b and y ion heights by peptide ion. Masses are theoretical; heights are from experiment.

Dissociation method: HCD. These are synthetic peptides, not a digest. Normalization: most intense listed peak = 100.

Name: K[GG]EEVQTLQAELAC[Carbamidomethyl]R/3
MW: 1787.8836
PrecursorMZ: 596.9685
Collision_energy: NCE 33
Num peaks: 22
175.119 10 y1+
260.139 1 y4++
300.653 2 b4++
335.150 12 y2+
364.682 5 b5++
372.188 8 b2+
406.187 47 y3+
415.206 22 b6++
471.748 2 b7++
501.230 12 b3+
519.271 49 y4+
571.296 4 b9++
600.299 25 b4+
648.313 60 y5+
719.350 100 y6+
728.357 25 b5+
829.405 58 b6+
847.409 97 y7+
942.489 15 b7+
960.493 9 y8+
1061.541 5 y9+
1070.548 2 b8+

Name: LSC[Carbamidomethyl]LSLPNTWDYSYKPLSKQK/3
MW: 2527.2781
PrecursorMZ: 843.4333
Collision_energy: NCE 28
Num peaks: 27
147.113 1 y1+
201.123 4 b2+
275.171 4 y2+
361.154 15 b3+
474.238 3 b4+
490.298 3 y4+
561.270 2 b5+
621.348 1 y10++
678.862 1 y11++
700.435 15 y6+
771.901 1 y12++
822.425 4 y13++
828.530 4 y7+
879.446 4 y14++
927.973 100 y15++
984.515 15 y16++
991.594 2 y8+
1028.031 30 y17++
1078.625 5 y9+
1084.573 13 y18++
1164.588 4 y19++
1208.104 2 y20++
1241.689 7 y10+
1356.716 6 y11+
1542.795 3 y12+
1643.843 1 y13+
1854.938 2 y15+

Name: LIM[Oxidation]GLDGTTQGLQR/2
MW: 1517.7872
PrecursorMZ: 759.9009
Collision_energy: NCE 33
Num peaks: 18
175.119 13 y1+
227.175 28 b2+
303.178 13 y2+
374.211 20 b3+
416.262 4 y3+
431.232 20 b4+
473.283 24 y4+
544.316 3 b5+
601.342 14 y5+
646.817 10 y12++
659.343 3 b6+
702.389 26 y6+
803.437 14 y7+
860.458 75 y8+
975.485 100 y9+
1088.569 17 y10+
1145.591 72 y11+
1292.626 20 y12+

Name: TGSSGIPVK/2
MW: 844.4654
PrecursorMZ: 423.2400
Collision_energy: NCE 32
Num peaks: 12
147.113 23 y1+
159.076 36 b2+
246.108 5 b3+
246.181 6 y2+
343.234 100 y3+
390.162 2 b5+
456.318 4 y4+
503.246 1 b6+
513.340 12 y5+
600.372 18 y6+
687.404 22 y7+
744.425 19 y8+

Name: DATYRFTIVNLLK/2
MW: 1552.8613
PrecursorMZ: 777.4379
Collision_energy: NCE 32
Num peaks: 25
147.113 50 y1+
187.071 7 b2+
260.197 45 y2+
288.119 5 b3+
373.281 16 y3+
428.203 4 b7++
484.745 11 b8++
487.324 16 y4+
534.280 13 b9++
586.392 8 y5+
591.301 14 b10++
607.283 6 b5+
647.843 20 b11++
684.406 3 y11++
699.476 2 y6+
719.924 27 y12++
754.352 4 b6+
800.524 2 y7+
855.400 17 b7+
947.592 5 y8+
968.484 53 b8+
1067.552 51 b9+
1181.595 100 b10+
1294.679 51 b11+
1407.763 29 b12+

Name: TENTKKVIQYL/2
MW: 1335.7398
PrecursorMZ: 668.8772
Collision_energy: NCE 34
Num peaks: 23
132.102 27 y1+
231.098 100 b2+
295.165 89 y2+
345.140 19 b3+
401.227 3 b7++
423.224 11 y3+
446.188 17 b4+
457.769 6 b8++
496.811 3 y8++
521.798 16 b9++
536.308 4 y4+
553.832 14 y9++
574.283 8 b5+
603.330 12 b10++
618.353 6 y10++
702.378 18 b6+
763.471 13 y6+
801.446 35 b7+
891.566 12 y7+
914.531 36 b8+
992.614 10 y8+
1042.589 24 b9+
1106.657 12 y9+

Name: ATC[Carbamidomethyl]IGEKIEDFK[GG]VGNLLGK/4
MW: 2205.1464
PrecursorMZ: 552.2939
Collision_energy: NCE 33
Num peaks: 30
147.113 17 y1+
159.113 1 y3++
173.092 26 b2+
204.134 38 y2+
317.218 22 y3+
333.123 8 b3+
350.721 2 y7++
430.302 9 y4+
446.207 2 b4+
471.790 5 y8++
544.345 9 y5+
545.324 9 y9++
568.649 3 y14+++
601.367 100 y6+
632.798 3 b11++
667.359 2 y11++
668.347 4 b17+++
678.694 4 y17+++
700.435 75 y7+
723.901 6 y12++
787.949 4 y13++
852.470 6 y14++
873.450 3 b8+
880.981 28 y15++
937.523 8 y16++
942.573 7 y8+
1089.641 3 y9+
1117.519 4 b10+
1204.668 3 y10+
1333.711 4 y11+